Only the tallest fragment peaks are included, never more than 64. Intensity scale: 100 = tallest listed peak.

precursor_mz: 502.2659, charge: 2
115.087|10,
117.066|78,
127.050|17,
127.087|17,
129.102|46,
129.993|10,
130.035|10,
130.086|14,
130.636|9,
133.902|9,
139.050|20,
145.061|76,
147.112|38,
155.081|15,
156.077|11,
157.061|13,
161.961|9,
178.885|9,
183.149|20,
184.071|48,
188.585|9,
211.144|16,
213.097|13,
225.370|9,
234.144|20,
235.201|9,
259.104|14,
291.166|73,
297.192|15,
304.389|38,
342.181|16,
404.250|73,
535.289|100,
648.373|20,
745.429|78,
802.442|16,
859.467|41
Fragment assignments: 147.112 -> y1; 234.144 -> y2; 291.166 -> y3; 404.250 -> y4; 535.289 -> y5; 648.373 -> y6; 745.429 -> y7; 802.442 -> y8; 859.467 -> y9; 145.061 -> b2; 259.104 -> b4; 129.102 -> y1-H2O; 130.086 -> y1-NH3; 127.050 -> b2-H2O; 184.071 -> b3-H2O; 117.066 -> a2; 127.087 -> int(GP-CO); 155.081 -> int(GP); 183.149 -> int(PL-CO); 211.144 -> int(PL); 342.181 -> int(PLM)
Likeliest peptide: GSGGPLMIGSK, 99%
Modified residues: none
Molecular formula: C42H74N12O14S
Precursor mass error: +0.4 ppm
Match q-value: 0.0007
Measured neutral mass: 1002.517 Da
Order taken from the database: G1-S2

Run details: Sample from Prorocentrum donghaiense. Conditions of this sample: material: cells (field phytoplankton); setting: coastal sea, dinoflagellate bloom area; extract: tryptic peptides, high-pH reversed-phase fraction. Protein cleavage by trypsin. Instrument = Q Exactive HF; fragmentation = HCD.